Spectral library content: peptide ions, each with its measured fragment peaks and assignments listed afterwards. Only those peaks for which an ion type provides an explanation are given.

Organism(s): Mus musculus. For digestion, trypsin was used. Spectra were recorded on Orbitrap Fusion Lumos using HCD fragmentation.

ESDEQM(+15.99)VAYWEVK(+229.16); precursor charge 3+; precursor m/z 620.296
[136.076,38] imm Y
[159.092,71] imm W
[199.071,3] b2-H2O+
[219.116,4] internal M(+15.99)V-CO
[230.170,31] tag ion
[240.098,3] internal EQ-H2O
[245.077,5] internal DE
[247.111,5] internal M(+15.99)V
[258.108,3] internal EQ
[276.101,4] internal QM(+15.99)
[288.134,2] internal WE-CO
[314.098,5] b3-H2O+
[316.129,5] internal WE
[318.148,5] internal M(+15.99)VA
[322.155,8] internal YW-CO
[332.108,4] b3+
[350.150,6] internal YW
[355.125,2] internal DEQ-H2O
[359.249,2] y1-NH3+
[373.135,5] internal DEQ
[376.276,100] y1+
[387.133,7] internal EQM(+15.99)-H2O
[387.224,3] y4-NH3++
[405.144,3] internal EQM(+15.99)
[443.141,8] b4-H2O+
[460.167,4] internal SDEQ
[475.344,96] y2+
[520.171,4] internal DEQM(+15.99)
[571.199,10] b5-H2O+
[586.376,19] y3-H2O+
[589.209,7] b5+
[604.386,81] y3+
[672.247,4] b6-CH4SO+
[718.234,28] b6-H2O+
[736.245,12] b6+
[790.465,40] y4+
[817.302,4] b7-H2O+
[835.313,5] b7+
[888.339,4] b8-H2O+
[906.350,5] b8+
[953.528,18] y5+
[1024.563,5] y6+
Certainty: 98%